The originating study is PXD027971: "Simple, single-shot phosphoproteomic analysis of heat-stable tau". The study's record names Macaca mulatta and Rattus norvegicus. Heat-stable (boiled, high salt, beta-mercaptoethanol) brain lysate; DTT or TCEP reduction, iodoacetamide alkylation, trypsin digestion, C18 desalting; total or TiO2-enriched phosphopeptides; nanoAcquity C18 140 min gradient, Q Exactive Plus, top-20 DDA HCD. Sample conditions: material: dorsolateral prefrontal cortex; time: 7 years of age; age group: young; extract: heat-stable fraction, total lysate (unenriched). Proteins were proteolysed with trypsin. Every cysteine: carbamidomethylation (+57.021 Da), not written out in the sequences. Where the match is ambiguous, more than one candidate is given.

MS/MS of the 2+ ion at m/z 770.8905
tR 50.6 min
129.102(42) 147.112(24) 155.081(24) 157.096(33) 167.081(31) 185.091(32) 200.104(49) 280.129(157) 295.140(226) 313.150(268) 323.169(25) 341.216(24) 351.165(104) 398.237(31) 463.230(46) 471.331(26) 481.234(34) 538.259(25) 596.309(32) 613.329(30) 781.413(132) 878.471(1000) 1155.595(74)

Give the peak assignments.
147.112 (y1+ +K); 341.216 (y3+ +PP); 398.237 (y4+ +G); 613.329 (y6+ +SQ); 781.413 (y8+ +PA); 878.471 (y9+ +P); 280.129 (b3+ +(-17.03)-QAP); 351.165 (b4+ +A); 129.102 (y1-H2O+); 596.309 (y6-NH3+); 155.081 (a2+); 323.169 (a4+); 157.096 (int(PS-CO)); 167.081 (int(PS-H2O)); 185.091 (int(PS)); 295.140 (int(PSQ-H2O)); 313.150 (int(PSQ)); 538.259 (int(PPASQG))

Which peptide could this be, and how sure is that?
(-17.03)-QAPAPSQPPASQGPPK 0.99

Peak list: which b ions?
b3 and b4.

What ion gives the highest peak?
You are looking at y9+ at m/z 878.471, which corresponds to the last 9 residues (PPASQGPPK), charge 1+.

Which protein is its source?
Protein piccolo (PCLO, F7HKA9, Macaca mulatta), residues 944 to 959; it is shared, with other genes numbering 1.

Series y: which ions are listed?
y1, y3, y4, y6, y8 and y9.